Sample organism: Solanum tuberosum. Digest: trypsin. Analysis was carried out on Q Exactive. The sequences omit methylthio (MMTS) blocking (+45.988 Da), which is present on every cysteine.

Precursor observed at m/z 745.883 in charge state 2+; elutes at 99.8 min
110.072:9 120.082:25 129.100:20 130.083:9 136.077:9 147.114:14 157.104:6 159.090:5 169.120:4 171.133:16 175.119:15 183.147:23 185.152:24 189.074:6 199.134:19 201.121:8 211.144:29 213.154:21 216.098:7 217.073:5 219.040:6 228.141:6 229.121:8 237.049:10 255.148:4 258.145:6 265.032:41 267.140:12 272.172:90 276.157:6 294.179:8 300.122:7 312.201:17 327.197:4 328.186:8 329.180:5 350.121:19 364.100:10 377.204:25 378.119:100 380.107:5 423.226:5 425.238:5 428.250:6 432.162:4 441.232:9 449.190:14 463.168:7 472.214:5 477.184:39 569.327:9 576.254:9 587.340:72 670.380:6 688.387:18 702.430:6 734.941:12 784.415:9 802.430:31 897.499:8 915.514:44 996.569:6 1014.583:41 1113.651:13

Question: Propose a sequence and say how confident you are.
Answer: CDIVVINTPLTEK (prob. 99%)

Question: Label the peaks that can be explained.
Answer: y1 147.114; y2 276.157; y3 377.204; y5 587.340; y6 688.387; y7 802.430; y8 915.514; y9 1014.583; y10 1113.651; b2 265.032; b3 378.119; b4 477.184; b5 576.254; y2-H2O 258.145; y5-H2O 569.327; y6-H2O 670.380; y7-H2O 784.415; y8-H2O 897.499; y9-H2O 996.569; a3 350.121; a4 449.190; int(PL) 211.144; int(NT) 216.098; int(DIV) 328.186; int(INT) 329.180; int(VINT) 428.250; int(PLTE) 441.232